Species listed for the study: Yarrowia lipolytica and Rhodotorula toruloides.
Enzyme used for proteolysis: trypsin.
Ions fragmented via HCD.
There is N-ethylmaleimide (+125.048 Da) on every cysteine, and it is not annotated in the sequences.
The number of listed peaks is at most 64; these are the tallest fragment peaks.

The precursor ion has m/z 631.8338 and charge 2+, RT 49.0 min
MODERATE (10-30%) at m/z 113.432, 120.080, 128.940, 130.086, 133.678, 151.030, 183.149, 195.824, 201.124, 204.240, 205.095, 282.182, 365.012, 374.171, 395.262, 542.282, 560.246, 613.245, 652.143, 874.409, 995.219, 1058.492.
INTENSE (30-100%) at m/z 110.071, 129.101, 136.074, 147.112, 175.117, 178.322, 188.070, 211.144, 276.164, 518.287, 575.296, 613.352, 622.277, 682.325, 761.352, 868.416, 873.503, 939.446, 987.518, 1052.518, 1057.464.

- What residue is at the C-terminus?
  Arginine [R].

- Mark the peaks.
  175.12: y1, 276.16: y2, 682.33: y6, 868.42: y7, 939.45: y8, 1052.52: y9, 575.30: y10^2+, 211.14: b2, 395.26: b4, 987.52: b9, 374.17: y3-NH3, 183.15: a2, 282.18: int. PLA, 110.07: immonium H

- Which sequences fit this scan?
  1. LPLAWGPHDTR (0.99)

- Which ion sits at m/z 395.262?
  Ion b4 is the peak at m/z 395.262: the first 4 residues (LPLA), charge 1+.

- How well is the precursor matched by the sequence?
  Compared with the calculated m/z (631.8357), the error amounts to -2.9 ppm.

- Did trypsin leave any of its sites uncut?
  Missed cleavages: none.

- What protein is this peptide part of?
  Glutamine synthetase (Rt10032_c03g1273, A0A511KBE8, Rhodotorula toruloides), residues 190 to 200 (not unique: other genes encoding it, 3).